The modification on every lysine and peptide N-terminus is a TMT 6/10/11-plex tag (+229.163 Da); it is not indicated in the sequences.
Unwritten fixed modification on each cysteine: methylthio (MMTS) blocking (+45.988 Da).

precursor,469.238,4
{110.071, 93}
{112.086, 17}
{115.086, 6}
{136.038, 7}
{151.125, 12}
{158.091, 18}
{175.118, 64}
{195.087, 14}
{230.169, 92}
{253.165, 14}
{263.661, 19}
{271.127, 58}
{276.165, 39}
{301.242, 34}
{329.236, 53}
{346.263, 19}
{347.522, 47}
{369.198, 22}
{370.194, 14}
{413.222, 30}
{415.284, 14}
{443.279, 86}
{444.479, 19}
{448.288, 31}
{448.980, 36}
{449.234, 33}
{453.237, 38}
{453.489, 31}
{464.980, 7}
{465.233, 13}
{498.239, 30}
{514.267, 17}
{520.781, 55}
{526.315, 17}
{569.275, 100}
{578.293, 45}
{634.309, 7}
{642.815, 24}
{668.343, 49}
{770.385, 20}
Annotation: y1 = 175.118 | y2 = 276.165 | y3 = 413.222 | y4 = 514.267 | y8++ = 520.781 | y8+++ = 347.522 | y9++ = 578.293 | y10++ = 642.815 | b1 = 329.236 | b2 = 443.279 | y1-NH3 = 158.091 | b3-CH4SO = 526.315 | b5-CH4SO = 770.385 | a1 = 301.242 | a2 = 415.284 | prec-CH4SO++++ = 453.237 | prec-NH3++++ = 464.980 | H immonium = 110.071 | R-NH3 immonium = 112.086 | whole tag = 230.169 | prec-CH4SO++++ isotope = 453.489 | prec-NH3++++ isotope = 465.233
Assignment: VNM[Oxidation]EDLREQTHTR, probability 99%
Elemental formula: C73[13C]4H129N24[15N]O27S
Explained intensity: 64%
Backbone bonds with an ion: 9 of 12
Precursor neutral mass: 1872.923 Da

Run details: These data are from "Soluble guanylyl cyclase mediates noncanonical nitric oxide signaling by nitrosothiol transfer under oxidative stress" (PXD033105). Species listed for the study: Mus musculus and Rattus norvegicus. Proteins were cut into peptides with trypsin. For these measurements the instrument was Q Exactive HF.